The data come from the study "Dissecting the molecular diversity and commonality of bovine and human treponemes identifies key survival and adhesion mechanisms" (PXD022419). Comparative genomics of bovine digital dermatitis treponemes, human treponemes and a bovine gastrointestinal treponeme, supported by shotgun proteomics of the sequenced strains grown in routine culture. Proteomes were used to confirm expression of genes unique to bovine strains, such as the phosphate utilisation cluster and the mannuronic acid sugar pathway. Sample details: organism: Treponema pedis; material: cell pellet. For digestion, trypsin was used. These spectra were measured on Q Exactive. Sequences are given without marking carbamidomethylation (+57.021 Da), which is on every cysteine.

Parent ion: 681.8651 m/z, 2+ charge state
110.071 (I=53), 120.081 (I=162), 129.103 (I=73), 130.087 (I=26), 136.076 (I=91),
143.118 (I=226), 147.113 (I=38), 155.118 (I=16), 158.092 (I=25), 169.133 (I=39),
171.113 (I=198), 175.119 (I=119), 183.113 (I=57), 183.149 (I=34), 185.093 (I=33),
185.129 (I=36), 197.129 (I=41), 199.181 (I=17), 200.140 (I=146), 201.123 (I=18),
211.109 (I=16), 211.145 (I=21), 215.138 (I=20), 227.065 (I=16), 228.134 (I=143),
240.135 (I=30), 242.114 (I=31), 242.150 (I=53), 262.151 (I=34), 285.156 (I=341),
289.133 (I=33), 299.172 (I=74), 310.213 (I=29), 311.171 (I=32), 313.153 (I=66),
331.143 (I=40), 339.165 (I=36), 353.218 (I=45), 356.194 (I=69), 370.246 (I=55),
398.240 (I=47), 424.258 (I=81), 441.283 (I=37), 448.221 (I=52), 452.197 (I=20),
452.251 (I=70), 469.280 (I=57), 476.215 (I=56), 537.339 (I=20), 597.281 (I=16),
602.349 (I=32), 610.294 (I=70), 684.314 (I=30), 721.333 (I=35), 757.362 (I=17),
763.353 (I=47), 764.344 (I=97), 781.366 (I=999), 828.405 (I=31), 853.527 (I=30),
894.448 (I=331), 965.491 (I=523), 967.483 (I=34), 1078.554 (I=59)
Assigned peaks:
y7 781.366
y9 965.491
b3 285.156
y8 894.448
a2 143.118
b2 171.113
int. LN-CO 200.140
int. LN 228.134
y1 175.119
y7-NH3 764.344
imm. Y 136.076
int. NIA 299.172
b5-NH3 452.251
int. PSGA 313.153
b5 469.280
int. PSGAY 476.215
a4 370.246
b4 398.240
y7-H2O 763.353
a5 441.283
int. IA 185.129
int. LP-CO 183.149
int. PS 185.093
y2-NH3 289.133
int. PSG 242.114
y6 684.314
y1-NH3 158.092
int. LP 211.145
y3-NH3 452.197
y5 597.281
Top candidate: GLNIALPSGAYMR
Certainty: 0.99
Next best: none
Modified residues: none
Theoretical neutral mass: 1361.7126 Da
Share of listed intensity explained: 74%
Cleavages seen: 8 of 12